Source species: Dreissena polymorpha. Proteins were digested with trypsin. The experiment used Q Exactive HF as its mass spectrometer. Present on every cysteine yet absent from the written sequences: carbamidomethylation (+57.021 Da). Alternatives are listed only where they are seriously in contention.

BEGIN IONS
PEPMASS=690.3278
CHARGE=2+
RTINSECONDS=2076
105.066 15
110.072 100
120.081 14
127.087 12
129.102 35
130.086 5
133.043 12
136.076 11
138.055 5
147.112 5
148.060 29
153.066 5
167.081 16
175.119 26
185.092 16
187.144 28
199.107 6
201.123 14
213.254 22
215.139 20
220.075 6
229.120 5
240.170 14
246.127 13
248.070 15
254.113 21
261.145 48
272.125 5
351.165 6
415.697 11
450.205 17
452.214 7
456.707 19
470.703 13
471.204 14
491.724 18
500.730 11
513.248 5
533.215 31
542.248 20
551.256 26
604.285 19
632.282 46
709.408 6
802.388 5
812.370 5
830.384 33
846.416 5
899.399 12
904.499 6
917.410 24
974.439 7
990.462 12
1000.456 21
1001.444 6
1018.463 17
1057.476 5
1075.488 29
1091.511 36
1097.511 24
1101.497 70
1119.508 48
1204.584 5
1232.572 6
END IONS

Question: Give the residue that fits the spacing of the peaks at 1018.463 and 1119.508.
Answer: That is a gap of 101.045, so it matches threonine (T) (residue mass 101.048).

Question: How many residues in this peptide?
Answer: Number of residues: 12.

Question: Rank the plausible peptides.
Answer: SCERVPTSTTIE 0.99

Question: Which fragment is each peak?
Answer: 133.043 is immonium C(cam) | 148.060 is y1 | 187.144 is int(TI-CO) | 199.107 is int(PT) | 215.139 is int(TI) | 220.075 is a2 | 248.070 is b2 | 261.145 is y2 | 415.697 is b7^2+ | 450.205 is b8-H2O^2+ | 500.730 is b9-H2O^2+ | 533.215 is b4 | 551.256 is b10-H2O^2+ | 604.285 is a5 | 632.282 is b5 | 802.388 is a7 | 812.370 is b7-H2O | 830.384 is b7 | 899.399 is b8-H2O | 917.410 is b8 | 990.462 is a9 | 1000.456 is b9-H2O | 1001.444 is b9-NH3 | 1018.463 is b9 | 1091.511 is a10 | 1101.497 is b10-H2O | 1119.508 is b10